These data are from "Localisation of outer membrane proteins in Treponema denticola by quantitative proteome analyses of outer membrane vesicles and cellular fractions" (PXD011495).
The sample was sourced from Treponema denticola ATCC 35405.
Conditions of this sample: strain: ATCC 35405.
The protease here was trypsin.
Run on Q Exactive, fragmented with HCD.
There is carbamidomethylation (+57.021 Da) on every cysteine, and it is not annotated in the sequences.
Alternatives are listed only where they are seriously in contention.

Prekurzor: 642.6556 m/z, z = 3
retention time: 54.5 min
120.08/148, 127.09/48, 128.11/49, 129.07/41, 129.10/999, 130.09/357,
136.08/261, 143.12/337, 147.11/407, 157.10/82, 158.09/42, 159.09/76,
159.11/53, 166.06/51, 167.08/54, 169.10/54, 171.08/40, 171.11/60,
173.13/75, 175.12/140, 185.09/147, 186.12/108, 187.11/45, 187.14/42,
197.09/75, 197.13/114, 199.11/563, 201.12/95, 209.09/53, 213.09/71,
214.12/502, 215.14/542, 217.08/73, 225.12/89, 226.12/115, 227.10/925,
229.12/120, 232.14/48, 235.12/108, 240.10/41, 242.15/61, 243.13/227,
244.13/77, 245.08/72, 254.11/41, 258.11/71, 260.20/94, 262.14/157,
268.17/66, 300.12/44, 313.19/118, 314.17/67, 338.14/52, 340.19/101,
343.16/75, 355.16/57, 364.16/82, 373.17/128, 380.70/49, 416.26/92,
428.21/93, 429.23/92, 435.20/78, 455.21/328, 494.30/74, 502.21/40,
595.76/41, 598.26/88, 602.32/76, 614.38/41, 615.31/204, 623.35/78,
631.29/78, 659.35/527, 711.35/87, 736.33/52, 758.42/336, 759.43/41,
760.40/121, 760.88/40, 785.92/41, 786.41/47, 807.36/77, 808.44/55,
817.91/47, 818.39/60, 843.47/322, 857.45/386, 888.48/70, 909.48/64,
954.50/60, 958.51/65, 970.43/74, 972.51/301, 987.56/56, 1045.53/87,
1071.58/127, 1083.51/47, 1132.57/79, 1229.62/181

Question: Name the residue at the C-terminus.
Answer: K, lysine.

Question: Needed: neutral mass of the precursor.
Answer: Take the m/z, subtract 1.00728, multiply what remains by 3, and you get 1924.945 Da.

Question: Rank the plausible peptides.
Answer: IEPEIDPSSTPHEAYLK [0.99]

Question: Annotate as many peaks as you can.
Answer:
y1-H2O: 129.10
a2: 215.14
y1: 147.11
y7: 857.45
y1-NH3: 130.09
int(PEID): 455.21
immonium Y: 136.08
b2: 243.13
y11++: 615.31
y11: 1229.62
int(PSST): 373.17
y6: 760.40
b3: 340.19
y2: 260.20
y7++: 429.23
b2-H2O: 225.12
int(PHEAYL): 711.35
y9: 1045.53
int(PHE): 364.16
y10: 1132.57
int(PHEA): 435.20
y4: 494.30
y6++: 380.70
int(DPS): 300.12

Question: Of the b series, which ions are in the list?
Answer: b2 and b3.

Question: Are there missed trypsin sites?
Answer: None present.

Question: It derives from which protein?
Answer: Uncharacterized protein (TDE_2150, Q73KR7), residues 283 to 299.